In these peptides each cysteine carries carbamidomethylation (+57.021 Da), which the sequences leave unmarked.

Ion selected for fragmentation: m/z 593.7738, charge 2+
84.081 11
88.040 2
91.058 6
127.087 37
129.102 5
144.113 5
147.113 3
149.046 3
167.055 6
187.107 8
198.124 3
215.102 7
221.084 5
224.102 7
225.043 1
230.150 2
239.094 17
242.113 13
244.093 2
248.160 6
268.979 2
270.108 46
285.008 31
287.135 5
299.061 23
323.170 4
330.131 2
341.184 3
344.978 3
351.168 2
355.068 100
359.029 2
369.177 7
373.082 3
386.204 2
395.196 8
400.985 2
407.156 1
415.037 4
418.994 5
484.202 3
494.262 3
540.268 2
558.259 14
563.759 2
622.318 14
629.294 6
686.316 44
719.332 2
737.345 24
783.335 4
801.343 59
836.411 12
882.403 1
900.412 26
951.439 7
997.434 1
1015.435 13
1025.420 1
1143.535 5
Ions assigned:
  147.113 y1 +K
  248.160 y2 +T
  395.196 y3 +M[+15.9949]
  686.316 y6 +GAY
  801.343 y7 +D
  900.412 y8 +V
  1015.435 y9 +D
  287.135 b2 +K[+43.0058]D
  386.204 b3 +V
  558.259 b5 +DG
  629.294 b6 +A
  129.102 y1-H2O
  230.150 y2-H2O
  494.262 y4-CH4SO
  622.318 y6-CH4SO
  737.345 y7-CH4SO
  783.335 y7-H2O
  836.411 y8-CH4SO
  882.403 y8-H2O
  951.439 y9-CH4SO
  997.434 y9-H2O
  270.108 b2-NH3
  369.177 b3-NH3
  484.202 b4-NH3
  144.113 a1
  244.093 internal DGA
  330.131 internal DVD
  407.156 internal DGAY
  84.081 imm K-NH3
  88.040 imm D
Peptide candidates:
* K[+43.0058]DVDGAYM[+15.9949]TK (confidence 90%)
Mods: carbamylation on K1 and oxidation on M8
Theoretical neutral mass: 1185.5336 Da
Intensity explained: 52%
Backbone bonds with an ion: 9 of 9
Order not fixed by the main ion series: none

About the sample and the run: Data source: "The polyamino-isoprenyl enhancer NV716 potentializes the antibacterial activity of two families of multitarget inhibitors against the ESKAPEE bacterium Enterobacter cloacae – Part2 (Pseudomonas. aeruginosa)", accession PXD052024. Species sampled: Pseudomonas aeruginosa BWHPSA046. Sample conditions: strain: PAO1; material: total cell lysate; extract: streptavidin enrichment of desthiobiotin-clicked proteins. The protease here was trypsin. The mass spectrometer was Q Exactive Plus. Fragment peaks have been charge-reduced to 1+ wherever their charge could be determined.